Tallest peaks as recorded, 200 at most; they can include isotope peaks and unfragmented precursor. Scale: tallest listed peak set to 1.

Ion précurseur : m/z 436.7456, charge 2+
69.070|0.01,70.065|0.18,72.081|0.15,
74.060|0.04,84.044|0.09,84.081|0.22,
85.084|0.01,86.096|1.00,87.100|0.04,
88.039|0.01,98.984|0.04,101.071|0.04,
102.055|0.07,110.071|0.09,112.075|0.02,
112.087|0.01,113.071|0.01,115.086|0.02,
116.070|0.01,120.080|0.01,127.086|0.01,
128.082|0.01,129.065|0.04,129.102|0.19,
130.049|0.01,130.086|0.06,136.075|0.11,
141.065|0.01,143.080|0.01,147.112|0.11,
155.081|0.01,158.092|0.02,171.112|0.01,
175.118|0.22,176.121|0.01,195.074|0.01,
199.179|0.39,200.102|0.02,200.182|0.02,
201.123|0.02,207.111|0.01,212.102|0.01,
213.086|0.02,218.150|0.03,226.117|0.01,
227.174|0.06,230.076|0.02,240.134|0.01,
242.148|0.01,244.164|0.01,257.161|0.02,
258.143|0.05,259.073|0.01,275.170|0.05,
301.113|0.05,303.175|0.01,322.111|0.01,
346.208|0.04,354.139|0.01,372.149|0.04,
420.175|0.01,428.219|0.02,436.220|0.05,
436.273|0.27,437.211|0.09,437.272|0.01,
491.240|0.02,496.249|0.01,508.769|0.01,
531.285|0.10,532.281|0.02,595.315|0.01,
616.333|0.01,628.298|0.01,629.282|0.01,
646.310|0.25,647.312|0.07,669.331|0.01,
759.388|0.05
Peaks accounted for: 147.112 -> y(1) +K | 275.170 -> y(2) +Q | 346.208 -> y(3) +A | 531.285 -> y(6) +GGA | 646.310 -> y(7) +D | 759.388 -> y(8) +I | 227.174 -> b(2) +II | 129.102 -> y(1)-H2O | 130.086 -> y(1)-NH3 | 257.161 -> y(2)-H2O | 258.143 -> y(2)-NH3 | 628.298 -> y(7)-H2O | 629.282 -> y(7)-NH3 | 199.179 -> a(2) | 115.086 -> AA-CO internal | 129.065 -> GA internal | 143.080 -> AA internal | 200.102 -> AQ internal | 230.076 -> DGG internal | 301.113 -> DGGA internal | 84.044 -> immonium Q-NH3 | 84.081 -> immonium K-NH3 | 86.096 -> immonium L/I | 88.039 -> immonium D | 101.071 -> immonium Q | 85.084 -> immonium K-NH3 isotope | 87.100 -> immonium L/I isotope | 200.182 -> a(2) isotope | 647.312 -> y(7) isotope
Likeliest peptide: IIDGGAAQK 99%
Modifications: none
Chemical formula: C37H65N11O13
Matched intensity: 62%
Backbone bonds with an ion: 6 of 8
From protein: Disks large homolog 2 (Dlg2, Q91XM9)
Protein's organism: Mus musculus
Measured neutral mass: 871.477 Da
Order taken from the database: G4-A6

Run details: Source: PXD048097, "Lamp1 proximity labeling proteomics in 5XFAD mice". The sample was sourced from Mus musculus. Sample details: treatment: proximity labeling with Lamp1 bait. Digestion: trypsin. Instrument = Q Exactive; fragmentation = HCD.